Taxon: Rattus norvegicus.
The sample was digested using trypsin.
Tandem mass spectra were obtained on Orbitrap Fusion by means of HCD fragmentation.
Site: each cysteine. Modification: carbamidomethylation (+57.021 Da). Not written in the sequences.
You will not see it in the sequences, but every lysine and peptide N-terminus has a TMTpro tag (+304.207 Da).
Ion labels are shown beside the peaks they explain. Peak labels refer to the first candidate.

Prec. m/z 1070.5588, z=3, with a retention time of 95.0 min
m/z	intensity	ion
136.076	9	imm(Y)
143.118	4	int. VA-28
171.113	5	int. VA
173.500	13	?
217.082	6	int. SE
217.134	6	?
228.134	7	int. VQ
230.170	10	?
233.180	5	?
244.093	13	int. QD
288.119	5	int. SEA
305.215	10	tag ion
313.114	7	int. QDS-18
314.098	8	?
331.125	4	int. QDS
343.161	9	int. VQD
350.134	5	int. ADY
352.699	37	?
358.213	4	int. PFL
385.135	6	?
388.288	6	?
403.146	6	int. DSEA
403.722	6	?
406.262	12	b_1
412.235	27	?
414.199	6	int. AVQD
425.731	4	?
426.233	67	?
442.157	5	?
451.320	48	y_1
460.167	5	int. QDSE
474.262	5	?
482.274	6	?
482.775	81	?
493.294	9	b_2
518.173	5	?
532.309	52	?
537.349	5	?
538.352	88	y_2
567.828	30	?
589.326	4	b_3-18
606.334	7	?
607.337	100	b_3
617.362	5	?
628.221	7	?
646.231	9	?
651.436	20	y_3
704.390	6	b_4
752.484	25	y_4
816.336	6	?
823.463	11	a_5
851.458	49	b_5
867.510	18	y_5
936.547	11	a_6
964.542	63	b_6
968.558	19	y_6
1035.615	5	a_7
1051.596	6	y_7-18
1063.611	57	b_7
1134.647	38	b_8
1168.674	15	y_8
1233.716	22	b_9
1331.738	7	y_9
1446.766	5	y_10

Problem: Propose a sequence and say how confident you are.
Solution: {"TSNPFLVAVQDSEADYVTTDTLSK": 0.99}